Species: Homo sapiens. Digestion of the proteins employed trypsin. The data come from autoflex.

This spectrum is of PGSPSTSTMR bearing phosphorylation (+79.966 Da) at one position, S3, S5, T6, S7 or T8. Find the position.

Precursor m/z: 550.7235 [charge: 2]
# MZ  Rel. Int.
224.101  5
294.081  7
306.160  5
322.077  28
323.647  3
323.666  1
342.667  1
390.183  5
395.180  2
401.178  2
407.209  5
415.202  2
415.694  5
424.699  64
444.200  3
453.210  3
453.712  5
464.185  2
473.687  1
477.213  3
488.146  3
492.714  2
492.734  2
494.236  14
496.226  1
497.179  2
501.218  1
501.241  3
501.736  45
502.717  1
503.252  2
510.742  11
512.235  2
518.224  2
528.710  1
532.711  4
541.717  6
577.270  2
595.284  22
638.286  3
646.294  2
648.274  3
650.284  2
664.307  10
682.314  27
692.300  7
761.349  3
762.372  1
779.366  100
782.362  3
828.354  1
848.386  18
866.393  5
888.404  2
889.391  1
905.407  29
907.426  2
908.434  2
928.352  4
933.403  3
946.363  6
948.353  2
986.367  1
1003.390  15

The fragment evidence, b3 at 322.077, y6 at 682.314 and y7 at 779.366, agrees with S3 but not with S5. The fragment evidence, b3 at 322.077, y6 at 682.314 and y7 at 779.366, agrees with S3 but not with T6. With the modification on S3 there is a fit to b3 at 322.077, y6 at 682.314 and y7 at 779.366; with it on S7 there is not. The site of modification is S3; the peptide is PGS(+79.97)PSTSTMR.

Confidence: 99%
Ion assignments: b3-H3PO4 = 224.101; a3 = 294.081; y2 = 306.160; b3 = 322.077; y7++ = 390.183; y3 = 407.209; y8-H3PO4++ = 424.699; y9-H3PO4++ = 453.210; y8++ = 473.687; y4-NH3 = 477.213; b5-H2O = 488.146; y4 = 494.236; parent-H3PO4++ = 501.736; parent-H2O++ = 541.717; y5-H2O = 577.270; y5 = 595.284; y6-H2O = 664.307; y6 = 682.314; y7-H2O = 761.349; y7 = 779.366; b9-H3PO4 = 828.354; y8-H3PO4 = 848.386; y9-H3PO4 = 905.407; y8-H2O = 928.352; y8 = 946.363; y9-NH3 = 986.367; y9 = 1003.390